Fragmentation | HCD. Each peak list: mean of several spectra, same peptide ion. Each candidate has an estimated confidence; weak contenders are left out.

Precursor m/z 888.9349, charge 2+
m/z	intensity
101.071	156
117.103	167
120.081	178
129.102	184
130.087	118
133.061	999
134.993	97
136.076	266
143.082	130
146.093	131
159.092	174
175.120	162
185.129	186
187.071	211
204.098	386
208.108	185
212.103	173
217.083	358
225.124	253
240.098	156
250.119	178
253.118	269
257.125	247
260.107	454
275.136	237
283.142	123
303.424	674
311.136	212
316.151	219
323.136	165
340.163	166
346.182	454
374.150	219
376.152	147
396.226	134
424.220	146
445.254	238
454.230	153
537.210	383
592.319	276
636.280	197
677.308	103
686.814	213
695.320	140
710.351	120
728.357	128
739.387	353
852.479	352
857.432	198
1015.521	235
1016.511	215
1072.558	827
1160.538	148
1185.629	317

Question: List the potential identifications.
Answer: SEVEM[Oxidation]LGYLFFVGNR, probability 99%

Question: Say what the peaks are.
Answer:
120.081  imm. F
136.076  imm. Y
175.120  y1
217.083  b2
316.151  b3
346.182  y3
376.152  VEM[Oxidation] internal
424.220  YLF internal
445.254  y4
592.319  y5
739.387  y6
852.479  y7
1015.521  y8
1016.511  y8 isotope
1072.558  y9
1185.629  y10

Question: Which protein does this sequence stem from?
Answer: Glucarate dehydratase (gudD, P0AES2), residues 143 to 157.

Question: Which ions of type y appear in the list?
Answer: y1, y3, y4, y5, y6, y7, y8, y9 and y10.

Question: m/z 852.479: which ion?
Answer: The annotation at m/z 852.479 is y7, which stands for the last 7 residues (LFFVGNR), charge 1+.

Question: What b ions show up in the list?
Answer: b2 and b3.